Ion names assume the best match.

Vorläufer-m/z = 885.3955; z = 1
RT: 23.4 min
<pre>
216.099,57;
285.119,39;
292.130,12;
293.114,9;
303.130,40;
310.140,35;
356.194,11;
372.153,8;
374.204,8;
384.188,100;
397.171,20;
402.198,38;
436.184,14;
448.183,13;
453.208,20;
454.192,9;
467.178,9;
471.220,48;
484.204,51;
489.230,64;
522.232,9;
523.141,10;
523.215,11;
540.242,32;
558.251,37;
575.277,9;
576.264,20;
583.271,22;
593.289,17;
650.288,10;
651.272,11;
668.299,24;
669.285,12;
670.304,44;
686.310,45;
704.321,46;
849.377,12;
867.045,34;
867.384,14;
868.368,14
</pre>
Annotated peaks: b2 = 216.10; y2-H2O = 292.13; b3 = 303.13; y2 = 310.14; a4 = 374.20; b4-H2O = 384.19; y3 = 397.17; b4 = 402.20; y4-NH3 = 467.18; b5-H2O = 471.22; y4 = 484.20; b5 = 489.23; b6-H2O = 558.25; b6 = 576.26; y5 = 583.27; y6 = 670.30; b7-H2O = 686.31; b7 = 704.32; prec-H2O = 867.38; prec-NH3 = 868.37
Best match: SQSVSSQY
Certainty: secure, 99%
Theoretical neutral mass: 884.3876 Da | Mass error: +0.7 ppm | Cleavages seen: 6 of 7 | Taxon: Homo sapiens | Precursor neutral mass: 884.388 Da

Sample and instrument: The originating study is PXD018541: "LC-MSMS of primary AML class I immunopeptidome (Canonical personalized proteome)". Taxonomy: Homo sapiens. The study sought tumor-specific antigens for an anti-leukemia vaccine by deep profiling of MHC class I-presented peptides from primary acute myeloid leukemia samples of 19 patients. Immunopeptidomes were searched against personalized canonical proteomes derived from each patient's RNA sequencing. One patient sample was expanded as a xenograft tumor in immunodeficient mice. Experimental condition: material: leukemic blasts; clinical group: acute myeloid leukemia; extract: MHC class I peptides. There was no protease digestion in this experiment. The mass spectrometer was Q Exactive HF.